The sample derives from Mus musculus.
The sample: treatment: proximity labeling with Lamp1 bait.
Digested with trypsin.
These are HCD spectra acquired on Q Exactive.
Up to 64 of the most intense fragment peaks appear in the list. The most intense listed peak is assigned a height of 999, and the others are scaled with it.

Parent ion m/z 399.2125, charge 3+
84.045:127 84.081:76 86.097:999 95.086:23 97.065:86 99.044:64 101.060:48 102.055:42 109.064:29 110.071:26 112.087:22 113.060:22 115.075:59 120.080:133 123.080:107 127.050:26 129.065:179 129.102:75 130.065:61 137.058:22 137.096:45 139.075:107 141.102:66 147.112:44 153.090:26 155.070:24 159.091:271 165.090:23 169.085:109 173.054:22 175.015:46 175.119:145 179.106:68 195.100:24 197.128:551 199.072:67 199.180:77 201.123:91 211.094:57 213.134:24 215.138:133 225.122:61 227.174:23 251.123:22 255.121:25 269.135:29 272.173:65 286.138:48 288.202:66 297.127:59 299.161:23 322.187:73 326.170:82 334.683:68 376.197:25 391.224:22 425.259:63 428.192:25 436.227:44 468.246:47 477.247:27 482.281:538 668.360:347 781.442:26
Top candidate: EIGDLWGHLR
P(correct): 99%
Modifications: none
Molecular formula: C54H82N16O15
Precursor mass error: +0.9 ppm
Matched intensity: 53%
Order taken from the database: E1-I2, G3-D4
Matched peaks: 84.045 immonium E-H2O, 86.097 immonium L/I, 102.055 a1, 110.071 immonium H, 112.087 immonium R-NH3, 159.091 immonium W, 173.054 int GD, 175.119 y1, 213.134 y3 2+, 215.138 a2, 225.122 b2-H2O, 286.138 int IGD, 288.202 y2, 326.170 y5-NH3 2+, 334.683 y5 2+, 391.224 y6 2+, 425.259 y3, 468.246 y8-H2O 2+, 477.247 y8 2+, 482.281 y4, 668.360 y5, 781.442 y6